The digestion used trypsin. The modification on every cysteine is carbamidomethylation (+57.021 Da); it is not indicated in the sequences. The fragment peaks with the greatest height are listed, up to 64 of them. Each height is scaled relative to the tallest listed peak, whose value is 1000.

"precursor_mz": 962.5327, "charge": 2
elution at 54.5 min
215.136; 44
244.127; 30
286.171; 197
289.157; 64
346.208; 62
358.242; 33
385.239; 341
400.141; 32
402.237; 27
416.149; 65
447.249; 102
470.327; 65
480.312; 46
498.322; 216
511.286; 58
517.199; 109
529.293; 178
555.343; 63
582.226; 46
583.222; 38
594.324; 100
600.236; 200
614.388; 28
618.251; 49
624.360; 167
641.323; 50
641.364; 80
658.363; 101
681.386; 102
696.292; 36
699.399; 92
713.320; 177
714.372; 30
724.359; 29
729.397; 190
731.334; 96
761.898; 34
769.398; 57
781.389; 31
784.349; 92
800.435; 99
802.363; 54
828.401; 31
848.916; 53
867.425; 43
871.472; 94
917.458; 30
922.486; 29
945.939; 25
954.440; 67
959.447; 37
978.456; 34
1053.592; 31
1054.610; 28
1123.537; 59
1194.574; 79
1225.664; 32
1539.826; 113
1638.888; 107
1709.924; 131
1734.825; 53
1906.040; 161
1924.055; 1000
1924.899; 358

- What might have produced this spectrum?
  TIAVIGSGPSGLAAAQQLNR (high, 99%)

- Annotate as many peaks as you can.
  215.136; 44 [b2]
244.127; 30 [none]
286.171; 197 [b3]
289.157; 64 [y2]
346.208; 62 [none]
358.242; 33 [none]
385.239; 341 [b4]
400.141; 32 [none]
402.237; 27 [none]
416.149; 65 [none]
447.249; 102 [none]
470.327; 65 [none]
480.312; 46 [b5-H2O]
498.322; 216 [b5]
511.286; 58 [none]
517.199; 109 [none]
529.293; 178 [none]
555.343; 63 [b6]
582.226; 46 [none]
583.222; 38 [none]
594.324; 100 [none]
600.236; 200 [none]
614.388; 28 [none]
618.251; 49 [none]
624.360; 167 [b7-H2O]
641.323; 50 [none]
641.364; 80 [none]
658.363; 101 [y5]
681.386; 102 [b8-H2O]
696.292; 36 [none]
699.399; 92 [b8]
713.320; 177 [none]
714.372; 30 [none]
724.359; 29 [none]
729.397; 190 [y6]
731.334; 96 [none]
761.898; 34 [y16-NH3^2+]
769.398; 57 [none]
781.389; 31 [none]
784.349; 92 [none]
800.435; 99 [y7]
802.363; 54 [none]
828.401; 31 [none]
848.916; 53 [none]
867.425; 43 [none]
871.472; 94 [y8]
917.458; 30 [none]
922.486; 29 [b11-H2O]
945.939; 25 [none]
954.440; 67 [none]
959.447; 37 [none]
978.456; 34 [none]
1053.592; 31 [b12]
1054.610; 28 [none]
1123.537; 59 [none]
1194.574; 79 [none]
1225.664; 32 [y12]
1539.826; 113 [y16]
1638.888; 107 [y17]
1709.924; 131 [y18]
1734.825; 53 [none]
1906.040; 161 [none]
1924.055; 1000 [p]
1924.899; 358 [none]

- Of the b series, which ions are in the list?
  b2, b3, b4, b5, b6, b8 and b12.

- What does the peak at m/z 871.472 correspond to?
  m/z: 871.472 | Ion: y8 | Description: the last 8 residues (AAAQQLNR), charge 1+

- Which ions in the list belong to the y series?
  y2, y5, y6, y7, y8, y12, y16, y17 and y18.

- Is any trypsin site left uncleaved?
  Missed sites: 0.